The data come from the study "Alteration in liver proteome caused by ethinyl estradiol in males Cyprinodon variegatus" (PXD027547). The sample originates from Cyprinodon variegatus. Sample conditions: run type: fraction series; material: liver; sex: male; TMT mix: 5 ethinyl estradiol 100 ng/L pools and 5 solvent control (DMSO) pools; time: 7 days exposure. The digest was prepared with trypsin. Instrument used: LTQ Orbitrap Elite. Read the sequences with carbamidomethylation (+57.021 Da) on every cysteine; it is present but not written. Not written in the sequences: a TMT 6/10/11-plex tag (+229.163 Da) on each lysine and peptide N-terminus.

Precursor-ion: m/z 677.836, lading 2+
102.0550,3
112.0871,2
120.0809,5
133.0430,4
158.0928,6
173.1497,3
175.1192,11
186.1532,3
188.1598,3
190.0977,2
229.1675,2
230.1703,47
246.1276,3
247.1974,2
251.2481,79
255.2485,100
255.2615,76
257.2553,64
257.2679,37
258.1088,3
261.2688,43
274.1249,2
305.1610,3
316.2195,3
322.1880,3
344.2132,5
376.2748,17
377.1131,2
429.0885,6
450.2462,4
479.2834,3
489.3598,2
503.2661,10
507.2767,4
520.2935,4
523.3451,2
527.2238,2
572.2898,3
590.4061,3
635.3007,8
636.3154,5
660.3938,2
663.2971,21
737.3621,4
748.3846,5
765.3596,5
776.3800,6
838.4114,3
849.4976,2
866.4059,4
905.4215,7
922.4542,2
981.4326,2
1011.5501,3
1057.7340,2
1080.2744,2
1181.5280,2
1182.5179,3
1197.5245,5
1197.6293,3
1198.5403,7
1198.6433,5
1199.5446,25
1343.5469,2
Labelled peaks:
175.12 y1
322.19 y2
450.25 y3
503.27 b3
663.30 b4
776.38 b5
905.42 b6
158.09 y1-NH3
305.16 y2-NH3
635.30 a4
748.38 a5
102.06 Imm-E
112.09 Imm-R-NH3
120.08 Imm-F
133.04 Imm-C(cam)
230.17 tag ion
Best candidate: GSECIEQFR
Estimated confidence: probable
Mods: only the fixed ones | Calculated monoisotopic mass: 1353.6550 Da